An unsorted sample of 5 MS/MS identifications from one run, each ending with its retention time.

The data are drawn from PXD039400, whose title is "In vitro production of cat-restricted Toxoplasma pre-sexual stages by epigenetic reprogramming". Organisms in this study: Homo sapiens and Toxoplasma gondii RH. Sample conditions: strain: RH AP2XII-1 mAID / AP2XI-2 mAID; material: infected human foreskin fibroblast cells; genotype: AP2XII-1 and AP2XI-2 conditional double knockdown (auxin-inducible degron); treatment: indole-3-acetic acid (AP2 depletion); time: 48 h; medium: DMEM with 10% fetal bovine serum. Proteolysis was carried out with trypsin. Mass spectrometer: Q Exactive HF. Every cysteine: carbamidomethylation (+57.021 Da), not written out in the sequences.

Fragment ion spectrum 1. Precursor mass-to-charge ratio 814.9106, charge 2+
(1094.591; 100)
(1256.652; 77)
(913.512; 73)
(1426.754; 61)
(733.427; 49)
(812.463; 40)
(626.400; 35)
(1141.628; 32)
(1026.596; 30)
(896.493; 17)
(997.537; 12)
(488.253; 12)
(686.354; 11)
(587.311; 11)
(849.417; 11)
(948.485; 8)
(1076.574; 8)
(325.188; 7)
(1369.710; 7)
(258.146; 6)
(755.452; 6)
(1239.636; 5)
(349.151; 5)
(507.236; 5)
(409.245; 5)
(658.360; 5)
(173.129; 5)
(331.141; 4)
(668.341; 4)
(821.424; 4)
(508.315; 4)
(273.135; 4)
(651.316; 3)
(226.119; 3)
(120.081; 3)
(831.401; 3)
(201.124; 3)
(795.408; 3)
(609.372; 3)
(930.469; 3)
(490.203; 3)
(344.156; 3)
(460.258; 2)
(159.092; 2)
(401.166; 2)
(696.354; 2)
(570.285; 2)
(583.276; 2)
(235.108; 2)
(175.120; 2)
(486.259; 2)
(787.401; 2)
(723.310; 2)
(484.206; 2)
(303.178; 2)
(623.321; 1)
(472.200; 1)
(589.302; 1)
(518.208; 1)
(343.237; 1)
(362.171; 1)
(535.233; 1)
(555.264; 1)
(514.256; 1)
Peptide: FSNWPTYPQVYVK
Estimated confidence: almost certain
Ions assigned:
mz,ion
120.081,immonium F
159.092,immonium W
235.108,b2+
325.188,int. PQV
331.141,b3-H2O+
349.151,b3+
362.171,int. PTY
409.245,y3+
488.253,int. YPQV
507.236,a4+
508.315,y4+
518.208,b4-NH3+
535.233,b4+
686.354,int. PTYPQV
733.427,y6+
896.493,y7+
997.537,y8+
1076.574,y9-H2O+
1094.591,y9+
Likely co-fragmented peptide: TVGIDDLTGEPLIQR (2+), giving y1+ 175.120, b2+ 201.124, b3+ 258.146, y2+ 303.178, b5+ 486.259, y5+ 626.400, y7+ 812.463, y8+ 913.512, y9+ 1026.596, y10+ 1141.628, y11+ 1256.652, y13+ 1426.754
tR = 150.3 min

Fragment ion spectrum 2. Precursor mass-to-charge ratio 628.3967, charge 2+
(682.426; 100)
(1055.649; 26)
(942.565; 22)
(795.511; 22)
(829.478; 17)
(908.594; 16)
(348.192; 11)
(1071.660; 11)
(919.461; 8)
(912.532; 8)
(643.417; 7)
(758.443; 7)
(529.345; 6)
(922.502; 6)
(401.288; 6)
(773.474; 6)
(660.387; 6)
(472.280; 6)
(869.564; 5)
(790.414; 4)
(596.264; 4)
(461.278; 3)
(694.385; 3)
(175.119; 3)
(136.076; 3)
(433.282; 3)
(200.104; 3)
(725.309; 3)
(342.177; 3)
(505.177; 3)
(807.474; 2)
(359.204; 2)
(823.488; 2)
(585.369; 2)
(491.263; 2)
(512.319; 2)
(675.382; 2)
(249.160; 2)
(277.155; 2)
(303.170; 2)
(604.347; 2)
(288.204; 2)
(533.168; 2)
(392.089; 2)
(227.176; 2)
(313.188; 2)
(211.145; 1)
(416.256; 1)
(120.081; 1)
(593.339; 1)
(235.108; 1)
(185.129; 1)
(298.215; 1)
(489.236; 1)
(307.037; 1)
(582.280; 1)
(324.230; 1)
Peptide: LAYLLPLLPSR
Estimated confidence: almost certain
Ions assigned:
mz,ion
136.076,immonium Y
175.119,y1+
185.129,b2+
211.145,int. LP
227.176,int. LL
235.108,int. AY
249.160,int. YL-CO
277.155,int. YL
324.230,int. LLP
342.177,y3-NH3+
348.192,b3+
359.204,y3+
433.282,a4+
461.278,b4+
585.369,y5+
682.426,y6+
795.511,y7+
908.594,y8+
1071.660,y9+
tR = 241.6 min

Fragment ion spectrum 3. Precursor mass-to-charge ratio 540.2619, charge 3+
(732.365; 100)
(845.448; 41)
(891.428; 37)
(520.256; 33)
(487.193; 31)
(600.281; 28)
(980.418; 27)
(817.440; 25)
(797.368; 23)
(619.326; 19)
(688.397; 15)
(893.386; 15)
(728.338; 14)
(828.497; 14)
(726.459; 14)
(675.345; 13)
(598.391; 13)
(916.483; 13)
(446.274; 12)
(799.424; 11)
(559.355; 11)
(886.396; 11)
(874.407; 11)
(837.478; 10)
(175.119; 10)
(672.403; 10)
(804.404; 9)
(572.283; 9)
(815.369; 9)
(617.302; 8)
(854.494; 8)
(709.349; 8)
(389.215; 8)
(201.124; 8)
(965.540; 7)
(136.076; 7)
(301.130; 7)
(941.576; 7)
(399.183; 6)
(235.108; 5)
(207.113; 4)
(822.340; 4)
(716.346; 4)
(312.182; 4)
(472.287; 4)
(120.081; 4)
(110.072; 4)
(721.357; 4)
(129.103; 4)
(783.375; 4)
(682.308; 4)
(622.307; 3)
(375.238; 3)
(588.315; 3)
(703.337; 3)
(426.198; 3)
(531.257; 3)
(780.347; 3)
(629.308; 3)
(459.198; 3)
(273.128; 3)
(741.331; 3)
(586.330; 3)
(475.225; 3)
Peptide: HYGEIQSANVMVDR
Estimated confidence: almost certain
Ions assigned:
mz,ion
110.072,immonium H
136.076,immonium Y
175.119,y1+
301.130,b2+
389.215,y3+
399.183,b7-H2O++
459.198,a4+
487.193,b4+
520.256,y4+
572.283,a5+
600.281,b5+
619.326,y5+
622.307,y11-H2O++
716.346,y6-NH3+
728.338,b6+
804.404,y7+
815.369,b7+
874.407,y8-NH3+
tR = 57.7 min

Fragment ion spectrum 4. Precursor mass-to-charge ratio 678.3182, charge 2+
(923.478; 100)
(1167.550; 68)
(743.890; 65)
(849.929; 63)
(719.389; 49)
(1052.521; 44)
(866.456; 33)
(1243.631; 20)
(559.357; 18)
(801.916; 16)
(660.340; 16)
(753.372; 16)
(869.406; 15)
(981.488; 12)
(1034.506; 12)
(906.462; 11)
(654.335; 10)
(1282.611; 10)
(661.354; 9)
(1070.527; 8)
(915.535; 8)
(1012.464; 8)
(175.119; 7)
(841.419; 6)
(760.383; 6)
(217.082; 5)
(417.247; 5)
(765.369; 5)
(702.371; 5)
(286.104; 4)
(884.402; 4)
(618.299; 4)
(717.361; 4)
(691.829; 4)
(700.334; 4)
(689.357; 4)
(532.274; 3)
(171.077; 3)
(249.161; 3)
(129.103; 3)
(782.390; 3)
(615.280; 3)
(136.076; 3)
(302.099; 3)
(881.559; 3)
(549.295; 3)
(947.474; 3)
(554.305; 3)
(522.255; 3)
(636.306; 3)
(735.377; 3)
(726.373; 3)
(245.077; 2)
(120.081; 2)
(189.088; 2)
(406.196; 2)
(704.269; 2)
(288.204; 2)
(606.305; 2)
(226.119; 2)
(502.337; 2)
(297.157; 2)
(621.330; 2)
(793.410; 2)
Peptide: STDEGFCGTILR
Estimated confidence: almost certain
Ions assigned:
mz,ion
120.081,immonium F
171.077,b2-H2O+
175.119,y1+
189.088,b2+
217.082,int. TD
245.077,int. DE
286.104,b3-H2O+
288.204,y2+
302.099,int. DEG
502.337,y4+
559.357,y5+
719.389,y6+
866.456,y7+
923.478,y8+
1034.506,y9-H2O+
1052.521,y9+
1167.550,y10+
tR = 86.6 min

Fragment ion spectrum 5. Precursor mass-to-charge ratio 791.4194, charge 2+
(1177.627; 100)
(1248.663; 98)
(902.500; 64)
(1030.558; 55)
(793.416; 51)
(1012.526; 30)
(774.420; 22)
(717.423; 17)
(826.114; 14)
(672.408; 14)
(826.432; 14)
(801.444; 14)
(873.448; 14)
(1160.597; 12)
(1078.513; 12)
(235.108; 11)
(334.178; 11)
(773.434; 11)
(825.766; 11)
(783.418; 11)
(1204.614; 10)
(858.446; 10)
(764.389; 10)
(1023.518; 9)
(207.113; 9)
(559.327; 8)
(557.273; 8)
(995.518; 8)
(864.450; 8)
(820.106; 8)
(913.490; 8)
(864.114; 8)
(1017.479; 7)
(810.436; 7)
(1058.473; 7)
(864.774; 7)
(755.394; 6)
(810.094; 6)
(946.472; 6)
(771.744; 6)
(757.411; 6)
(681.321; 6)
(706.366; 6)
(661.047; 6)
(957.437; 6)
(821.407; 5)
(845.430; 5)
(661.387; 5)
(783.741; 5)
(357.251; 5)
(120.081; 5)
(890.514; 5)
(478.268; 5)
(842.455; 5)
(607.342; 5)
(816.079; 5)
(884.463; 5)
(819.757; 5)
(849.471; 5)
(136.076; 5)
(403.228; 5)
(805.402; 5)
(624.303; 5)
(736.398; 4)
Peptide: SFVAFQTEILEAAR
Estimated confidence: almost certain
Ions assigned:
mz,ion
120.081,immonium F
207.113,a2+
235.108,b2+
334.178,b3+
559.327,y5+
672.408,y6+
801.444,y7+
902.500,y8+
995.518,a9+
1023.518,b9+
1030.558,y9+
1160.597,y10-NH3+
1177.627,y10+
1248.663,y11+
tR = 223.6 min